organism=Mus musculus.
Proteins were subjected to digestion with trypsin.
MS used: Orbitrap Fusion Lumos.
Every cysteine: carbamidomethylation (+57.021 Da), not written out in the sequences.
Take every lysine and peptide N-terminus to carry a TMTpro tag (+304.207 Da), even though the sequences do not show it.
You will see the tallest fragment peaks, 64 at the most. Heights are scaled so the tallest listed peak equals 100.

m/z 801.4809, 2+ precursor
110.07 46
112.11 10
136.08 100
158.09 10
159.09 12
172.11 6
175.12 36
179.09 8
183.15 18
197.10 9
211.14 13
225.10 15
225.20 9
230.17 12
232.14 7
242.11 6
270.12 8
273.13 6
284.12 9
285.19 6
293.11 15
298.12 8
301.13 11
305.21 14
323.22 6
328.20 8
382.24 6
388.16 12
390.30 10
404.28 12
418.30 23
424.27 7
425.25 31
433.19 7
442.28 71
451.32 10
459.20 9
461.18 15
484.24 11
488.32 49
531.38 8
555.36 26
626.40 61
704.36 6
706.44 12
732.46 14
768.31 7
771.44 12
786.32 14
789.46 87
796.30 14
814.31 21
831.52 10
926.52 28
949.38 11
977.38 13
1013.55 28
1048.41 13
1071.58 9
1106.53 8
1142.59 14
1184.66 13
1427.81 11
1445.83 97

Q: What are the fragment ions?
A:
y1	175.12
y4	488.32
y7	771.44
y10	1071.58
y11	1184.66
b1	418.30
b2	531.38
b4	732.46
b5	831.52
y1-NH3	158.09
a1	390.30
intact tag	305.21

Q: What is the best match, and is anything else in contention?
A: IISNVPADSLIR
Certainty: 99%

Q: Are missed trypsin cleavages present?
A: Zero missed sites.